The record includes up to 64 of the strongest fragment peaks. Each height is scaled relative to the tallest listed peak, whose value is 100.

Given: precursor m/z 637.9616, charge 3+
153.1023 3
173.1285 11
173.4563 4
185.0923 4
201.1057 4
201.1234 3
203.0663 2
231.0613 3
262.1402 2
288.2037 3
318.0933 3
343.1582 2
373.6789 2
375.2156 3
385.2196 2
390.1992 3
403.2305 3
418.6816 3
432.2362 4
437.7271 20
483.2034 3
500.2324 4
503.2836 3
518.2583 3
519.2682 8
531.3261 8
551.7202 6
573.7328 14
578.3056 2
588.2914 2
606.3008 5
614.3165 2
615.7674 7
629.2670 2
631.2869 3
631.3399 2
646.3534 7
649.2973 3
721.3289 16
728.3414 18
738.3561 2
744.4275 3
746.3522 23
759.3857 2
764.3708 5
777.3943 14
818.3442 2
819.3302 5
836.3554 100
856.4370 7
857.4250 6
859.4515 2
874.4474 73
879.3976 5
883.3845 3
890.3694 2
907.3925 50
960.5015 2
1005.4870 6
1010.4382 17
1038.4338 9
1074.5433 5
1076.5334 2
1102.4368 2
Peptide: RFAGSSDDAMPMDRIDK (high)
PTMs: none
Precursor mass error: +0.8 ppm
Share of listed intensity explained: 76%
Cleavages seen: 13 of 16
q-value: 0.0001
Protein match: L-lysine 2,3-aminomutase (kamA, Q8RHX4)
Protein positions: 138-154
Species: Fusobacterium nucleatum
Measured neutral mass: 1910.863 Da
Order taken from the database: R1-A3, R14-I15
Ions assigned: 262.1402 (y2); 531.3261 (y4); 646.3534 (y5); 777.3943 (y6); 874.4474 (y7); 437.7271 (y7²⁺); 1005.4870 (y8); 1076.5334 (y9); 375.2156 (b3); 432.2362 (b4); 519.2682 (b5); 606.3008 (b6); 721.3289 (b7); 836.3554 (b8); 418.6816 (b8²⁺); 907.3925 (b9); 1038.4338 (b10); 883.3845 (b16²⁺); 759.3857 (y6-H2O); 856.4370 (y7-H2O); 857.4250 (y7-NH3); 588.2914 (b6-H2O); 818.3442 (b8-H2O); 819.3302 (b8-NH3); 890.3694 (b9-NH3); 578.3056 (a6); 879.3976 (a9); 1010.4382 (a10); 203.0663 (internal SD); 231.0613 (internal DD); 318.0933 (internal SDD); 385.2196 (internal DRI); 500.2324 (internal PMDR); 728.3414 (internal PMDRID)

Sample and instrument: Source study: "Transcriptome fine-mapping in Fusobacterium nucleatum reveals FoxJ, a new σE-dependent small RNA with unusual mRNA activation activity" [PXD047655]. Species of origin: Fusobacterium nucleatum subsp. nucleatum ATCC 23726. Sample details: strain: ATCC 23726; material: cells; genome: NZ_CP028109.1. Digest: trypsin. The fragmentation method was HCD, and the measurements were made on Orbitrap Fusion.